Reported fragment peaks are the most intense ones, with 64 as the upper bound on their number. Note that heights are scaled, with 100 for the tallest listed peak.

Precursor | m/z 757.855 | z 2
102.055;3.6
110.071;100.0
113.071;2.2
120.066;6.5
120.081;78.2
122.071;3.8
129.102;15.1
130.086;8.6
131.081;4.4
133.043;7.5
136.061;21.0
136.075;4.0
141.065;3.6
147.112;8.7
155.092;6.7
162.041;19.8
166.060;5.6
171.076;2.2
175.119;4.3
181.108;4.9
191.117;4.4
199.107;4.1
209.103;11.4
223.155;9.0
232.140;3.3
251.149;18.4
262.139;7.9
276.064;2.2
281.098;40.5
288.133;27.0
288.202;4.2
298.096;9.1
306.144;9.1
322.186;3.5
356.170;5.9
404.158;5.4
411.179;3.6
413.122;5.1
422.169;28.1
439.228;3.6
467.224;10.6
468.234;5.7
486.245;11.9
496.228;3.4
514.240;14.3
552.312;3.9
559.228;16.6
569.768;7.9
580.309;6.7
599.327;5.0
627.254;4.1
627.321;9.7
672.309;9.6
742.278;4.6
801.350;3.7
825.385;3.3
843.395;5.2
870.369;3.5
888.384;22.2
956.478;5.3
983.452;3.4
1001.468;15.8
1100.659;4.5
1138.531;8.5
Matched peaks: 102.055 imm E, 110.071 imm H, 120.081 imm F, 129.102 y1-H2O, 130.086 y1-NH3, 131.081 a2, 133.043 imm C(cam), 141.065 b2-H2O, 147.112 y1, 181.108 int AH-CO, 209.103 int AH, 223.155 int HL-CO, 251.149 int HL, 262.139 y2, 276.064 int C[+57.0215]D, 288.133 b3-H2O, 298.096 int HC[+57.0215], 306.144 b3, 322.186 int AHL, 356.170 int FAH, 404.158 y3-H2O, 411.179 int LHC[+57.0215], 413.122 int HC[+57.0215]D, 422.169 y3, 467.224 int HLSE, 486.245 a5, 496.228 b5-H2O, 514.240 b5, 559.228 y4, 569.768 y9^2, 599.327 a6, 627.321 b6, 672.309 y5, 801.350 y6, 825.385 b8-H2O, 843.395 b8, 870.369 y7-H2O, 888.384 y7, 956.478 b9, 983.452 y8-H2O, 1001.468 y8, 1138.531 y9
Assignment: GTFAHLSELHC[+57.0215]DK
Match confidence: secure, 99%
Modifications: carbamidomethylation on C11
Chemical formula: C65H99N19O21S
Calculated monoisotopic mass: 1513.6984 Da
Matched intensity: 77%
Bond coverage: 10 of 12
Neutral mass: 1513.695 Da
Order not shown by the fragments: G1-F3

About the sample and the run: The sample derives from Rattus norvegicus. Sample details: method: nanoLC-MS/MS, data-dependent acquisition, label-free. Peptides were produced with trypsin as the protease.